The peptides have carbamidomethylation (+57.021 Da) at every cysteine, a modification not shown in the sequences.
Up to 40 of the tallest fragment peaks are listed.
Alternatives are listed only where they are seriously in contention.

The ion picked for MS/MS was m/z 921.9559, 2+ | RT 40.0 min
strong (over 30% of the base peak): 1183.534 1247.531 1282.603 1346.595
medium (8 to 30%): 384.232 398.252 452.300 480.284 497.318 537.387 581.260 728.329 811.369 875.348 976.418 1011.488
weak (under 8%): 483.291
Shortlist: {"IVANVVGDVTM[Oxidation]FSEW[Dioxidation]K": 0.40}
Measured neutral mass: 1841.897 Da
What each peak is: 1247.531 [y10]; 1346.595 [y11]; 1282.603 [y11-CH4SO]; 1183.534 [y10-CH4SO]; 581.260 [y4]; 728.329 [y5]; 1011.488 [y8-CH4SO]; 875.348 [y6]; 976.418 [y7]; 497.318 [b5]; 480.284 [b5-NH3]; 811.369 [y6-CH4SO]

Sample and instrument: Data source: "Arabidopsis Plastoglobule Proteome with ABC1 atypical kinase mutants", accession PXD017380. Species: Arabidopsis thaliana. Conditions of this sample: strain: Col-0; time: 2.5 weeks growth; medium: soil, 16 hour photoperiod. The proteins were cleaved with trypsin. Spectra from Q Exactive.